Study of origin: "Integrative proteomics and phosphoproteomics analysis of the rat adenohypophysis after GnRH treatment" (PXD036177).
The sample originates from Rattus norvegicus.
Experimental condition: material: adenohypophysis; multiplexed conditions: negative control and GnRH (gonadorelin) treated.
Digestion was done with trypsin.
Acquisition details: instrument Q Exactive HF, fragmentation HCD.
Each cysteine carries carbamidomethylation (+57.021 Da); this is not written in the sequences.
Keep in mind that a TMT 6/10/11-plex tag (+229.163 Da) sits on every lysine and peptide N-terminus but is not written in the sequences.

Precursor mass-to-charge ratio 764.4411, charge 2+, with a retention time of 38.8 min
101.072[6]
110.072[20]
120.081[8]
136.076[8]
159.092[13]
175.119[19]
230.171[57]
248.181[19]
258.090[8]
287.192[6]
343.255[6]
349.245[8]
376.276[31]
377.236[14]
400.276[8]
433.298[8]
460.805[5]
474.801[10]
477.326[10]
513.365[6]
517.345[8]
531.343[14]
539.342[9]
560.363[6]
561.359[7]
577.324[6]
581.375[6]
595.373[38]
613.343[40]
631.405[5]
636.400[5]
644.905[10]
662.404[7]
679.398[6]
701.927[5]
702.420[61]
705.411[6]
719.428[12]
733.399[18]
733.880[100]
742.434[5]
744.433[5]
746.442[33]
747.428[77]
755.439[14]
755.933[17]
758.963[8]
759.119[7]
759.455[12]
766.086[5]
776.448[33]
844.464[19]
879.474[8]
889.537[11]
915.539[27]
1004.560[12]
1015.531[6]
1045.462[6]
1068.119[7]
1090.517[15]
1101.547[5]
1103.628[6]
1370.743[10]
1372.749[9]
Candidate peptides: {"GLLSSLDHTSIR": "99%"}
Formula: C63[13C]4H115N18[15N]O21
Bond coverage: 6 of 11
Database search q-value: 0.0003
Marked peaks: 175.119 -> y_1 | 613.343 -> y_5 | 1015.531 -> y_9 | 287.192 -> b_1 | 400.276 -> b_2 | 513.365 -> b_3 | 915.539 -> b_7 | 577.324 -> b_9^2+ | 755.439 -> precursor-H2O^2+ | 755.933 -> precursor-NH3^2+ | 110.072 -> immonium H | 230.171 -> intact tag
Apparently also in the isolation window: TKPYIQVDIGGGQTK (3+), giving 376.276 -> y_1 | 477.326 -> y_2 | 662.404 -> y_4 | 719.428 -> y_5 | 776.448 -> y_6 | 889.537 -> y_7 | 1004.560 -> y_8 | 1103.628 -> y_9